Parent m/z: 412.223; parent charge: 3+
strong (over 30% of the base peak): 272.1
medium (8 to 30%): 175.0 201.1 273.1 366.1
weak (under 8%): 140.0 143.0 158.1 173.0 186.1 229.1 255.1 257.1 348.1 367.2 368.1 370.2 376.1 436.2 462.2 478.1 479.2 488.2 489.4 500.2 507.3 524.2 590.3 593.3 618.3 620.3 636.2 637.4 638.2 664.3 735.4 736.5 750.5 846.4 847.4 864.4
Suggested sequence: VEAANIHIDPR
Confidence: very high
Competing matches: n/a
Chemical formula: C53H87N17O17 | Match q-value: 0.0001 | Source protein: Cadherin-8 (Cdh8, P97291) | Position in protein: 355-365 | Measured neutral mass: 1233.647 Da | Order not fixed by the main ion series: V1-E2, N5-I6, I8-D9
Peak annotations:
| m/z | ion |
|---|---|
| 175.0 | y1 |
| 201.1 | a2 |
| 229.1 | b2 |
| 255.1 | y2-NH3 |
| 272.1 | y2 |
| 368.1 | b7++ |
| 370.2 | y3-NH3 |
| 620.3 | y5-NH3 |
| 637.4 | y5 |
| 638.2 | y5 13C |
| 735.4 | b7 |
| 736.5 | b7 13C |
| 846.4 | y7-H2O |
| 847.4 | y7-H2O 13C |
| 864.4 | y7 |

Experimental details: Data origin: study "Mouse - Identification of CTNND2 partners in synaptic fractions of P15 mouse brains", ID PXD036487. Source organism: Mus musculus. Conditions of this sample: strain: Swiss; material: brain synaptic membrane fraction; time: postnatal day 15. The digestion used trypsin. Spectra were recorded on Orbitrap Fusion using HCD fragmentation. The fragment scans are low resolution (about ±0.5 m/z).